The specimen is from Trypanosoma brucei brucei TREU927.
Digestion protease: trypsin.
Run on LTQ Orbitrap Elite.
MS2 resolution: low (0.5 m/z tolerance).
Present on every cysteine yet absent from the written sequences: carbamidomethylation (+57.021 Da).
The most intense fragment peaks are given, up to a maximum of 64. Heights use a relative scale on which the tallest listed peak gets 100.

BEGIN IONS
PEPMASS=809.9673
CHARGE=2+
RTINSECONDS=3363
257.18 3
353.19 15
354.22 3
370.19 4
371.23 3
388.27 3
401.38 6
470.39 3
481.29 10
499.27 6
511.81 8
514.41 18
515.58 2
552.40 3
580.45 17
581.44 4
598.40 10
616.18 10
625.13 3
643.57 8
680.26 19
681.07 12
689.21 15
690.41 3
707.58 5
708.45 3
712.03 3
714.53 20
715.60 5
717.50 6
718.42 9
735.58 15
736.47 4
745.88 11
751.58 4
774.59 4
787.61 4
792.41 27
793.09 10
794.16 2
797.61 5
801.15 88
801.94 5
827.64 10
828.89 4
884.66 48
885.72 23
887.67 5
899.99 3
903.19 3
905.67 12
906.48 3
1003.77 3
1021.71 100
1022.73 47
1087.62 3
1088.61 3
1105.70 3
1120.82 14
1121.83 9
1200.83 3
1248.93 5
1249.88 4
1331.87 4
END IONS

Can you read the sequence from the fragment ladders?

The precursor appears at m/z 809.9673 with charge 2+; its neutral mass is 1617.920 Da.

y-ion ladder, read starting at the C-terminus, from H2O plus a proton (19.018):
y ion 401.38: +382.36 = residues left unassigned
y ion 514.41: +113.03 = L/I
y ion 643.57: +129.16 = E
y ion 714.53: +70.96 = A
y ion 827.64: +113.11 = L/I
y ion 884.66: +57.02 = G
y ion 1021.71: +137.05 = H
y ion 1120.82: +99.11 = V
y ion 1248.93: +128.11 = K/Q
The last y ion falls 370.00 short of MH+, which corresponds to residues left unassigned

Stepping through the b ions from the N-terminus, beginning from a proton (1.007):
b ion 499.27: +498.26 = residues left unassigned
b ion 598.40: +99.13 = V
b ion 735.58: +137.18 = H
b ion 792.41: +56.83 = G
b ion 905.67: +113.26 = L/I
b ion 1105.70: +200.03 = a gap that could be A + E, or L/I + S, or T + V
b ion 1331.87: +226.17 = a gap that could be E + P, or L/I + L/I
Beyond the last b ion, up to the whole peptide (MH+, less water): 269.05 = a gap that could be L/I + R

Joining the ladders at b 1331.87 and y 401.38: 113.32 = L/I

These singly charged ions give only part of the sequence: (370.00 Da)(K/Q)VHGLAELL(269.05 Da). Each L may be isoleucine.

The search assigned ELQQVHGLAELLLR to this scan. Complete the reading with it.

ELQ accounts for the 370.00 gap (calc. 370.185).
LR accounts for the 269.05 gap (calc. 269.185).
Calculated mass 1617.920 Da; observed 1617.920 Da.

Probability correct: 99%
Peaks accounted for:
| m/z | ion |
|---|---|
| 401.38 | y3 |
| 514.41 | y4 |
| 643.57 | y5 |
| 714.53 | y6 |
| 827.64 | y7 |
| 884.66 | y8 |
| 1021.71 | y9 |
| 511.81 | y9++ |
| 1120.82 | y10 |
| 1248.93 | y11 |
| 625.13 | y11++ |
| 689.21 | y12++ |
| 745.88 | y13++ |
| 499.27 | b4 |
| 598.40 | b5 |
| 735.58 | b6 |
| 792.41 | b7 |
| 905.67 | b8 |
| 1105.70 | b10 |
| 1331.87 | b12 |
| 1003.77 | y9-H2O |
| 616.18 | y11-H2O++ |
| 353.19 | b3-H2O |
| 481.29 | b4-H2O |
| 580.45 | b5-H2O |
| 717.50 | b6-H2O |
| 718.42 | b6-NH3 |
| 774.59 | b7-H2O |
| 887.67 | b8-H2O |
| 1087.62 | b10-H2O |
| 1088.61 | b10-NH3 |
| 1200.83 | b11-H2O |
| 707.58 | a6 |
| 801.15 | precursor-H2O++ |
| 515.58 | y4 isotope |
| 715.60 | y6 isotope |
| 736.47 | b6 isotope |
| 885.72 | y8 isotope |
| 906.48 | b8 isotope |
| 1022.73 | y9 isotope |
| 1121.83 | y10 isotope |
| 1249.88 | y11 isotope |